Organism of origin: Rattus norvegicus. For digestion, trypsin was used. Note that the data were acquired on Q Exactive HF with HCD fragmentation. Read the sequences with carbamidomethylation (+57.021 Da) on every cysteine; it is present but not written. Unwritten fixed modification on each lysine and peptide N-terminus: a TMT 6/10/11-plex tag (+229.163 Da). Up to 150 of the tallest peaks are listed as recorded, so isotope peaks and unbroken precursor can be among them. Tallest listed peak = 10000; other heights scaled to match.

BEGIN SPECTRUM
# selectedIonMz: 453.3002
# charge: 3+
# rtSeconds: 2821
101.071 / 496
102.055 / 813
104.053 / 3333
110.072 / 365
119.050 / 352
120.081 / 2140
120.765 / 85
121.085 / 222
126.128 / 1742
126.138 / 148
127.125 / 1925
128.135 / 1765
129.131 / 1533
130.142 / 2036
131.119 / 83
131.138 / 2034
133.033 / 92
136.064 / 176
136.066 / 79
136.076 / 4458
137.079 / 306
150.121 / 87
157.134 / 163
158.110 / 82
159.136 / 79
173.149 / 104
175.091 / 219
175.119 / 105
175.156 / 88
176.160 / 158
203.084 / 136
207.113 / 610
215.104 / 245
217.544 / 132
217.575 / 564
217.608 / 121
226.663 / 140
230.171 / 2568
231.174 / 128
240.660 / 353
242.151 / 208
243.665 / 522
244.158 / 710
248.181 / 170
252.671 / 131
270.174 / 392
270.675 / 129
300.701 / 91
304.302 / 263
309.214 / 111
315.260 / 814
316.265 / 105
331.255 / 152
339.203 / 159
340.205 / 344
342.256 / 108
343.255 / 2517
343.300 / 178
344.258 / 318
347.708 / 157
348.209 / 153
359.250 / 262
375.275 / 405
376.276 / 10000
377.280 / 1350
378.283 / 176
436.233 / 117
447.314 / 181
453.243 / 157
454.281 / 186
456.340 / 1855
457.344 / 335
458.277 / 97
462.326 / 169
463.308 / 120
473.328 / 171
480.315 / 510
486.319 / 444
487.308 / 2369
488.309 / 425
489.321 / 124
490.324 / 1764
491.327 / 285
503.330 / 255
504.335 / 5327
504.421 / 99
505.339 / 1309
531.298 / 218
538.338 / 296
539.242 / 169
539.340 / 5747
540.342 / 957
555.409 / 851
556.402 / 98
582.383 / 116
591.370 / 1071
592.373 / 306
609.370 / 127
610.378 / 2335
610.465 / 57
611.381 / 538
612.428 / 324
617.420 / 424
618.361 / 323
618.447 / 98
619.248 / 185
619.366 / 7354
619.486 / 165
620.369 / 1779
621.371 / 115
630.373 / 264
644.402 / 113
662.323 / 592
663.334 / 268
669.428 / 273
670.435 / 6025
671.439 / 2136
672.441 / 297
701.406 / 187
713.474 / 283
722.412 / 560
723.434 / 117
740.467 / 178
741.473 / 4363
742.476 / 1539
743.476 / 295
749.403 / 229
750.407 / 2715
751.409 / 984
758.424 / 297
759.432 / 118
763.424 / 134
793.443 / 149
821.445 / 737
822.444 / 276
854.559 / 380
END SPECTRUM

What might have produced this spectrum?
ILVDALQK
Match probability: 0.99
Other candidates: none close

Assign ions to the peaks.
m/z 376.276: y1
m/z 504.335: y2
m/z 252.671: y2^2
m/z 617.420: y3
m/z 309.214: y3^2
m/z 343.255: b1
m/z 456.340: b2
m/z 555.409: b3
m/z 670.435: b4
m/z 741.473: b5
m/z 854.559: b6
m/z 359.250: y1-17
m/z 487.308: y2-17
m/z 244.158: y2-17^2
m/z 300.701: y3-17^2
m/z 315.260: a1
m/z 713.474: a5
m/z 215.104: VD internal
m/z 242.151: LQ internal
m/z 101.071: imm Q
m/z 230.171: cleaved tag
m/z 126.128: reporter
m/z 127.125: reporter
m/z 128.135: reporter
m/z 129.131: reporter
m/z 130.142: reporter
m/z 131.138: reporter
m/z 231.174: cleaved tag iso1
m/z 316.265: a1 iso1
m/z 344.258: b1 iso1
m/z 377.280: y1 iso1
m/z 378.283: y1 iso2
m/z 457.344: b2 iso1
m/z 488.309: y2-17 iso1
m/z 505.339: y2 iso1
m/z 671.439: b4 iso1
m/z 672.441: b4 iso2
m/z 742.476: b5 iso1
m/z 743.476: b5 iso2
Apparently also in the isolation window: LFEMAYK, 3+, precursor 453.93. Ions: b2 490.324, y2 539.340, y3 610.378, b3 619.366, b4 750.407, b5 821.445